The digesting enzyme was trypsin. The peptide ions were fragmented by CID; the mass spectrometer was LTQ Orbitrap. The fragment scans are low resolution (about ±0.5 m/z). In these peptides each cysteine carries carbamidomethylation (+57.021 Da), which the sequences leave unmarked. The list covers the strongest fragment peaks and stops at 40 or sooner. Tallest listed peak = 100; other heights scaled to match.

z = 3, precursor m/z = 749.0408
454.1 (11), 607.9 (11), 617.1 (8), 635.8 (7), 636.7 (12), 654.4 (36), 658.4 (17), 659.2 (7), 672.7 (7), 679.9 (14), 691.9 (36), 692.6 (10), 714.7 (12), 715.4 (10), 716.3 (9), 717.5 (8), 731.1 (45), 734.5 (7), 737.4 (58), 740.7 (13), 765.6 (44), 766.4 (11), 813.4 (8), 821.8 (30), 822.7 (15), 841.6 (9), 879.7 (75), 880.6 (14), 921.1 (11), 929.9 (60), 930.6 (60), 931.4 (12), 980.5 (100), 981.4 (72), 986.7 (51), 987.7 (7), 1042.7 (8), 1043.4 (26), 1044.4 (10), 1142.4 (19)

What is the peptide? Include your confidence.
* GDITTDLTITGDTDKHGTEVR [99%]

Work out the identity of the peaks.
980.5  y18^2+
879.7  y16^2+
929.9  y17^2+
986.7  b19^2+
765.6  y14^2+
654.4  y18^3+
691.9  y19^3+
821.8  y15^2+
658.4  y12^2+
714.7  y13^2+
607.9  y11^2+
921.1  y17-18^2+
1042.7  y9

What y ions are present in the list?
y9, y11, y12, y13, y14, y15, y16, y17, y18 and y19.

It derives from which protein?
DNA gyrase subunit B (gyrB, A0A2T5IIJ3), residues 157 to 177.

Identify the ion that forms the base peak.
That peak, m/z 980.5, is y18^2+: the last 18 residues (TTDLTITGDTDKHGTEVR), charge 2+.

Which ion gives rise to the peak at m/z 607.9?
m/z 607.9 represents y11^2+, namely the last 11 residues (GDTDKHGTEVR), charge 2+.